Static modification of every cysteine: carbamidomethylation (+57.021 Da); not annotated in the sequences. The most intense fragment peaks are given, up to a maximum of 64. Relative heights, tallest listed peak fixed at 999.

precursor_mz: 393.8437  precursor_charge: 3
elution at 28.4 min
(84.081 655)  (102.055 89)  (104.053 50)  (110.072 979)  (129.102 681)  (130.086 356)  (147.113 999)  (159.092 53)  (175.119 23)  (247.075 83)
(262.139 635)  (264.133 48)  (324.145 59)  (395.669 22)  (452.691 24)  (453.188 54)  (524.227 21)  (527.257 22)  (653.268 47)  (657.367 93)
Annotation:
ion	m/z
y1+	147.113
y4+	527.257
y4++	264.133
b2+	324.145
b3+	453.188
b4+	524.227
b5+	653.268
b6++	395.669
b7++	452.691
y1-H2O+	129.102
y1-NH3+	130.086
Imm-K-NH3	84.081
Imm-E	102.055
Imm-H	110.072
Imm-W	159.092
Rank 1: HWEAEHNEK
Reliability: 0.99
Modified residues: none
Molecular formula: C51H70N16O17
Monoisotopic mass: 1178.5105 Da
Bonds covered: 7 of 8
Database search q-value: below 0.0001

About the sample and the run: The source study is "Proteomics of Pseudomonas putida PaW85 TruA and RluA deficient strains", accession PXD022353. The material is from Pseudomonas putida KT2440. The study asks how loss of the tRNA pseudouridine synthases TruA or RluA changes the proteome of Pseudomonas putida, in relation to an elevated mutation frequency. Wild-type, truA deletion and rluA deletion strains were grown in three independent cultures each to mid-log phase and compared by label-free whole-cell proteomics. Experimental condition: strain: PaW85 (KT2440 isogenic); material: whole cells; genotype: truA deletion; medium: M9 glucose + casamino acids; time: mid-log phase. Proteolysis: trypsin. Instrument: LTQ Orbitrap XL.